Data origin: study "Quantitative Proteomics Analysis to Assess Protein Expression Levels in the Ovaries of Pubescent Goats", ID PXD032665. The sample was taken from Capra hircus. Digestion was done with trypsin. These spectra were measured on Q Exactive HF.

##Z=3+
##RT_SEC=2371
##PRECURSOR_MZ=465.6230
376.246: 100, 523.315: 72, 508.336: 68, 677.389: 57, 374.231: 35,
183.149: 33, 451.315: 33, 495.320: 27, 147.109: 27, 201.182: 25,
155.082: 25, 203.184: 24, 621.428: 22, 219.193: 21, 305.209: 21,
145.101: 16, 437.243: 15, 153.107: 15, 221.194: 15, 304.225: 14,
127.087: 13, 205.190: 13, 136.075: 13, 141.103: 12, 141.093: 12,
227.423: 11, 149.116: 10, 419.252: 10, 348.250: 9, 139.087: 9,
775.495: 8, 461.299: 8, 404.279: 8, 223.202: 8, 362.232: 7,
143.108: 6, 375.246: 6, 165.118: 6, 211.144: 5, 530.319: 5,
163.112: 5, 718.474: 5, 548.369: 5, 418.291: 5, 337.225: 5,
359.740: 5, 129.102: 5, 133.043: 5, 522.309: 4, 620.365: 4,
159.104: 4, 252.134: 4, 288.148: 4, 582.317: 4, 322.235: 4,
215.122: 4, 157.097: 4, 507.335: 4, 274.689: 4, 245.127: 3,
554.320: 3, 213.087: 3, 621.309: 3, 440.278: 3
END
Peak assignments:
451.32 y1+ +K[iTRAQ8plex]
508.34 y2+ +G
718.47 y4+ +PL
359.74 y4++
775.50 y5+ +G
376.25 b1+ +[iTRAQ8plex]-A
523.32 b2+ +F
620.37 b3+ +P
677.39 b4+ +G
348.25 a1+
495.32 a2+
127.09 int. PG-CO
155.08 int. PG
183.15 int. PL-CO
211.14 int. PL
245.13 int. FP
252.13 int. PGP
305.21 cleaved tag
Leading candidate: [iTRAQ8plex]-AFPGPLGK[iTRAQ8plex]
Confidence: near certain
Other candidates: none
Elemental formula: C52[13C]14H107N15[15N]2O15
Calculated monoisotopic mass: 1393.8543 Da
Cleavages seen: 6 of 7